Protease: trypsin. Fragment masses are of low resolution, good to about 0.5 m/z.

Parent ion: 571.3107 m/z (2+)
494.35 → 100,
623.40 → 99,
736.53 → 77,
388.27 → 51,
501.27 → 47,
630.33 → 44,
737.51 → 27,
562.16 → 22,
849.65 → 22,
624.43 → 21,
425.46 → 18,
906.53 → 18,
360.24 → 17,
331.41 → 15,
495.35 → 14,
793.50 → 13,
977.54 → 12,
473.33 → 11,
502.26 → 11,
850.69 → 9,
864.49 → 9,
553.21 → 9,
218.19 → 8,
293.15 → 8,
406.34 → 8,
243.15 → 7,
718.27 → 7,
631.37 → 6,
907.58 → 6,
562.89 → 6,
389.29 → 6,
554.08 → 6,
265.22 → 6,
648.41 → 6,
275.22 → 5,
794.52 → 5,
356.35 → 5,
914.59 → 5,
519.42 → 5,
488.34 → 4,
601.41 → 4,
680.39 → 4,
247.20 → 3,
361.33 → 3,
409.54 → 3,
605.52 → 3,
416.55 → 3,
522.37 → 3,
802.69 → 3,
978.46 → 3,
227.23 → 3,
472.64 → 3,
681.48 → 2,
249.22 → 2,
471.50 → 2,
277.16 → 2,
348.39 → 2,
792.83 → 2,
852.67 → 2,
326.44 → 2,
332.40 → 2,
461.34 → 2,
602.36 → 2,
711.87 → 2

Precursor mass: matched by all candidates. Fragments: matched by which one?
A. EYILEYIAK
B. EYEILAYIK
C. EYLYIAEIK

A, which is EYILEYIAK. Matches among the b and y ions: 12 for A, 7 for B and 6 for C.

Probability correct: 99%
Explained peaks: 218.19: y2, 265.22: a2, 275.22: b2-H2O, 293.15: b2, 331.41: y3, 388.27: b3-H2O, 406.34: b3, 425.46: y7 2+, 494.35: y4, 495.35: y4 isotope, 501.27: b4-H2O, 502.26: b4-H2O isotope, 519.42: b4, 562.16: p-H2O 2+, 623.40: y5, 624.43: y5 isotope, 630.33: b5-H2O, 631.37: b5-H2O isotope, 648.41: b5, 736.53: y6, 737.51: y6 isotope, 793.50: b6-H2O, 794.52: b6-H2O isotope, 849.65: y7, 850.69: y7 isotope, 906.53: b7-H2O, 907.58: b7-H2O isotope, 977.54: b8-H2O, 978.46: b8-H2O isotope